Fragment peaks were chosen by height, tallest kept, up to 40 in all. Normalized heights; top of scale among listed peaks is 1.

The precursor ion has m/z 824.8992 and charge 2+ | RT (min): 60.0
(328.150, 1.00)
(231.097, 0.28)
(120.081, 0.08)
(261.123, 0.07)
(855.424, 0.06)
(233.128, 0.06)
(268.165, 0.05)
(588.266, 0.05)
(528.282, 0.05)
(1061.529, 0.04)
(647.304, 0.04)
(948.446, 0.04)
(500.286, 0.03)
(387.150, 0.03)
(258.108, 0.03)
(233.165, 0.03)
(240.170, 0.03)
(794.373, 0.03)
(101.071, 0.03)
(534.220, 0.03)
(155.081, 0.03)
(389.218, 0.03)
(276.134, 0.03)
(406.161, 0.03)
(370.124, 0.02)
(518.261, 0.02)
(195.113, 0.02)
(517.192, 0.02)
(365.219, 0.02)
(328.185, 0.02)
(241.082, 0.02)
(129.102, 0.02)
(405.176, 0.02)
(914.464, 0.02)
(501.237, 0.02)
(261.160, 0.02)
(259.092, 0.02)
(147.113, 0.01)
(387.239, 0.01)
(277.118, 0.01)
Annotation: y2 +PD (231.097) | y3 +P (328.150) | y5 +PY (588.266) | y8 +PGI (855.424) | b2 +LF (261.160) | b3 +Q (389.218) | b4 +E (518.261) | b5 +E (647.304) | b6 +F (794.373) | b8 +PG (948.446) | b9 +I (1061.529) | b4-NH3 (501.237) | a2 (233.165) | int. PG (155.081) | int. PP (195.113) | int. PY-CO (233.128) | int. EE-H2O (241.082) | int. QE (258.108) | int. EE (259.092) | int. PY (261.123) | int. PGI (268.165) | int. FQ (276.134) | int. EF (277.118) | int. PGIP (365.219) | int. QEE (387.150) | int. FQE (405.176) | int. EEF (406.161) | int. PGIPY (528.282) | int. FQEE (534.220) | imm Q (101.071) | imm F (120.081)
Proposed sequence: LFQEEFPGIPYPPD - very strong
Mods: none
Precursor error: +1.1 ppm
Neutral mass: 1647.784 Da
Termini: one end was not made by the enzyme

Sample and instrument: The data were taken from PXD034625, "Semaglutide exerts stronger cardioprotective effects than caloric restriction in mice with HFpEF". Species of origin: Mus musculus. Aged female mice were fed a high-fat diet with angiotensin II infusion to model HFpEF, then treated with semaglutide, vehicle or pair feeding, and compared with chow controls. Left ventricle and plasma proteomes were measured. Sample conditions: material: blood plasma. Digested with trypsin. Precursor fragmentation: HCD.